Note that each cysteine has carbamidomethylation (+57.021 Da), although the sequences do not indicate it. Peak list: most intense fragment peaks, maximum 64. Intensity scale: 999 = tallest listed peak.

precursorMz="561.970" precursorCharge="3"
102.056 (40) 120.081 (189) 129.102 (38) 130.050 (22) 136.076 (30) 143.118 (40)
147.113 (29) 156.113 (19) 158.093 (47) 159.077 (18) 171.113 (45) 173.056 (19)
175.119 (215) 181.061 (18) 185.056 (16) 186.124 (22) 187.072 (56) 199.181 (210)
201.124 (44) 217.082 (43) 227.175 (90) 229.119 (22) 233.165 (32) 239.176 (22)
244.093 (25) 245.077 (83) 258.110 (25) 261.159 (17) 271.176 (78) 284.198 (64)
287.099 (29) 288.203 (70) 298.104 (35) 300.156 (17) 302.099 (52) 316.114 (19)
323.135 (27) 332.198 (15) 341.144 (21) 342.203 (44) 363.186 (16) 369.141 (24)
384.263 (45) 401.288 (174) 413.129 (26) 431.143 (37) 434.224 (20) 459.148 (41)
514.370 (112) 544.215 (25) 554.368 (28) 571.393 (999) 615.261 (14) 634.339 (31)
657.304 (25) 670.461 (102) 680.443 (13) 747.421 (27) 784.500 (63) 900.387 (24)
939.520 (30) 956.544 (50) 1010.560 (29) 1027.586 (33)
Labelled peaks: imm(E) 102.056; internal GL-CO 143.118; y1-NH3 158.093; internal EG-CO 159.077; internal GL 171.113; internal GD 173.056; y1 175.119; internal EG 187.072; a2 199.181; internal LD-CO 201.124; internal DE-CO 217.082; b2 227.175; internal LD 229.119; internal AGD 244.093; internal DE 245.077; internal GEA 258.110; y2-NH3 271.176; internal GLL 284.198; internal GDN 287.099; y2 288.203; internal EGE-H2O 298.104; internal DEG 302.099; internal EGE 316.114; b3 342.203; y3-NH3 384.263; y3 401.288; internal DEGE 431.143; y4 514.370; y5-NH3 554.368; y5 571.393; b6 657.304; y6 670.461; y7 784.500; b9 900.387; y9-NH3 939.520; y9 956.544; y10-NH3 1010.560; y10 1027.586
Match: LLDEGEAGDNVGLLLR
P(correct): 99%
PTMs: none; Monoisotopic mass: 1682.8839 Da; Intensity explained: 80%; Cleavages seen: 11 of 15; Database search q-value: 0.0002; Order not shown by the fragments: E4-E6, G8-D9

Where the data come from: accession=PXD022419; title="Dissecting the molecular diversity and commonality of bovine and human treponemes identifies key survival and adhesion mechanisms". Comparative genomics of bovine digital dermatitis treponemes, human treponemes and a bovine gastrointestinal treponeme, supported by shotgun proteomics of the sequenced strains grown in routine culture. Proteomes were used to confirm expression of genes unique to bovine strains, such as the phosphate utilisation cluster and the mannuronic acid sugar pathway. Sample details: organism: Treponema pedis; material: cell pellet. Enzyme used for proteolysis: trypsin. The measurements were made on Q Exactive.